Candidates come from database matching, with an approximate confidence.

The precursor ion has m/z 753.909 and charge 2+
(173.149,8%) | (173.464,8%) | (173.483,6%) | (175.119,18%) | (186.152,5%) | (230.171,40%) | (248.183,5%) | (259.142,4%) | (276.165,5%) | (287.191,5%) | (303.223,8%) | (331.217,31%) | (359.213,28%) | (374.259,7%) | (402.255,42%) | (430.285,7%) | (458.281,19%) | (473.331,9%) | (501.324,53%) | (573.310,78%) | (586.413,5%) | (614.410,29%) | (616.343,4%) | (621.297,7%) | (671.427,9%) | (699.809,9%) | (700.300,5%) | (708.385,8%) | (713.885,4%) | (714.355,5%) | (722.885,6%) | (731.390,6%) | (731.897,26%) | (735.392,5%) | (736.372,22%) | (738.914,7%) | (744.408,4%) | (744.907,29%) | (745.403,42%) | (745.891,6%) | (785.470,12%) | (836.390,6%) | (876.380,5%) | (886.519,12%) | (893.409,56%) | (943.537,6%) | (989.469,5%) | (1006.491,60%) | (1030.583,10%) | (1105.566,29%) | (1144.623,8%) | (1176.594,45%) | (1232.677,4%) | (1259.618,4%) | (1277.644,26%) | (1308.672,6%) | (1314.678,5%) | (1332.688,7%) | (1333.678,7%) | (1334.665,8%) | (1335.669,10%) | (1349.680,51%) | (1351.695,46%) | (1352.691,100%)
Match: (tmt)-TAVIGNTGSNSTR (prob. 99%)
Calculated mass: 1505.8001 Da; Backbone bonds with an ion: 12 of 12; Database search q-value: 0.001; Order not shown by the fragments: none
Peak annotations: 1006.491 (y10), 893.409 (y9), 501.324 (b3), 1176.594 (y12), 402.255 (b2), 745.403 (precursor-NH3 2+), 230.171 (whole tag), 331.217 (b1), 744.907 (precursor-H2O 2+), 614.410 (b4), 1105.566 (y11), 175.119 (y1), 785.470 (b6), 886.519 (b7), 1030.583 (b9), 671.427 (b5), 473.331 (a3), 303.223 (a1), 1144.623 (b10), 621.297 (y6), 374.259 (a2), 1332.688 (b12), 943.537 (b8), 836.390 (y8), 1314.678 (b12-H2O), 876.380 (y9-NH3), 276.165 (y2), 586.413 (a4), 989.469 (y10-NH3), 259.142 (y2-NH3)

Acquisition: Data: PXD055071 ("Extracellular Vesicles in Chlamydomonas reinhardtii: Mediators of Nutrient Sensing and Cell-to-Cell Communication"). The sample was prepared from Chlamydomonas reinhardtii. Sample conditions: material: extracellular vesicles from culture medium. Proteins were subjected to digestion with trypsin. Note that the data were acquired on Orbitrap Fusion with HCD fragmentation.